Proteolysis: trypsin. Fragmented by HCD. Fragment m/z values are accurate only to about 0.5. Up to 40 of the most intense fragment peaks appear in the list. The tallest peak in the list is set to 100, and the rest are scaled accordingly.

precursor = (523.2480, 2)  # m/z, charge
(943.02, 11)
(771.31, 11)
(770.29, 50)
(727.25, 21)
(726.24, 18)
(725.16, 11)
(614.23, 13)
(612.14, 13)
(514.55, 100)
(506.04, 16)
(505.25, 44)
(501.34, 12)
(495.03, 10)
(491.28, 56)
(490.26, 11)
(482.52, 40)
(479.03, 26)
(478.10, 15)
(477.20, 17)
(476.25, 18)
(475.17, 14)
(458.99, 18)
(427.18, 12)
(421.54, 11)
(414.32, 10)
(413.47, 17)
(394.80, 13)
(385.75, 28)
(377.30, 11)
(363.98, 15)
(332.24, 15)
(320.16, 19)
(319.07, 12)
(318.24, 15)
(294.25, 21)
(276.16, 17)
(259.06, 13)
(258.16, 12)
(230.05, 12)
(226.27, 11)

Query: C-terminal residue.
Lysine (K)

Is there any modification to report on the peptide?
Yes - oxidation on M2.

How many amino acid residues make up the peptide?
9 residues in total.

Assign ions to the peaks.
b2-H2O or y2-NH3 at 258.16; b2-NH3 at 259.06; b2 at 276.16; y3 at 332.24; y7++ at 385.75; precursor-H2O++ at 514.55; y7 at 770.29

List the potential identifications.
1) QM(+15.99)PGHFGQK, secure, 98%